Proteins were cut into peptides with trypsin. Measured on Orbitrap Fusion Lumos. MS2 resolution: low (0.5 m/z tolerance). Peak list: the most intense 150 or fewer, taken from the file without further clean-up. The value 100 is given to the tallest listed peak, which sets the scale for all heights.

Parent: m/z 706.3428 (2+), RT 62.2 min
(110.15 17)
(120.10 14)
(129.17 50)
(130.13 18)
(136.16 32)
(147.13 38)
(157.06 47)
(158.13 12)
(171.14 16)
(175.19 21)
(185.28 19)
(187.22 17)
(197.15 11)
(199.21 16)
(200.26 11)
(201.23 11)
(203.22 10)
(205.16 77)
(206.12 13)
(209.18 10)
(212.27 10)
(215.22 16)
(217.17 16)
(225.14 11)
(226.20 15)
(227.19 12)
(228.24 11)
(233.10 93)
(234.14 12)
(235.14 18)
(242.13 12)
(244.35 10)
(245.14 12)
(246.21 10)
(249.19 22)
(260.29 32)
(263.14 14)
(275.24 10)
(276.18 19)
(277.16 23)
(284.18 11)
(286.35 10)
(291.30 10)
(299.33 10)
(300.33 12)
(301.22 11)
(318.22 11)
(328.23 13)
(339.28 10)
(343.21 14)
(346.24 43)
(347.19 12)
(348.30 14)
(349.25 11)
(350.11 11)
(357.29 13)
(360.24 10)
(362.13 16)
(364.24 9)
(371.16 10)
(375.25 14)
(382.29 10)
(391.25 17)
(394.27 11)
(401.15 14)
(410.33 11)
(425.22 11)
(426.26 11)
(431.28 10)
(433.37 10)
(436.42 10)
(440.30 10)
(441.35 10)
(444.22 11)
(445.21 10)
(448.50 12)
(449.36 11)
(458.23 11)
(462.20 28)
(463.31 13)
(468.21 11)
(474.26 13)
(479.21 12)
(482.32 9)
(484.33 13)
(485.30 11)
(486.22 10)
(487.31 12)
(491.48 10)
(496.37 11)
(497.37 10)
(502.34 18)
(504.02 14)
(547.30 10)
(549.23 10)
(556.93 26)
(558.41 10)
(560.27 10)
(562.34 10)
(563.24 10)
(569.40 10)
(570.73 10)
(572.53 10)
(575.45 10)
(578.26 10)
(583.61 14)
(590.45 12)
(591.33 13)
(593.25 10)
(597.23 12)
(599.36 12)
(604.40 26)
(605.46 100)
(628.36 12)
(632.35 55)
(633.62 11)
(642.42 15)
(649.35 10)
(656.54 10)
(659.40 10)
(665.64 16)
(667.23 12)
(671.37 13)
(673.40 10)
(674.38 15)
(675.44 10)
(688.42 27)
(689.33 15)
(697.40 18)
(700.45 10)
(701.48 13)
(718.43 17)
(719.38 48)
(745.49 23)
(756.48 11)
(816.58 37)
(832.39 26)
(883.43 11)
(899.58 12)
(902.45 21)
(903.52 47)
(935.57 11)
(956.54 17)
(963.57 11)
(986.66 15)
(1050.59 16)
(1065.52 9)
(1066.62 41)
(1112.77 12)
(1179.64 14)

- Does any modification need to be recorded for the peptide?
  Yes, as follows: oxidation on M3 and oxidation on M5.

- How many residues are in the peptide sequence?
  The peptide has 13 residues.

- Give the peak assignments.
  [(147.13, "y1"), (260.29, "y2"), (375.25, "y3"), (462.20, "y4"), (575.45, "y5"), (632.35, "y6"), (745.49, "y7"), (816.58, "y8"), (963.57, "y9"), (1050.59, "y10"), (215.22, "b2"), (362.13, "b3"), (667.23, "b6"), (129.17, "y1-H2O"), (197.15, "b2-H2O"), (431.28, "b4-H2O"), (578.26, "b5-H2O"), (187.22, "a2"), (697.40, "p-H2O²⁺")]

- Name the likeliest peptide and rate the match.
  VDM(+15.99)SM(+15.99)ALGLSDIK 99%

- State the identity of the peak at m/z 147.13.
  Ion y1 is the peak at m/z 147.13: the last residue (K), charge 1+.

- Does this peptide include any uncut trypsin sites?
  No, none.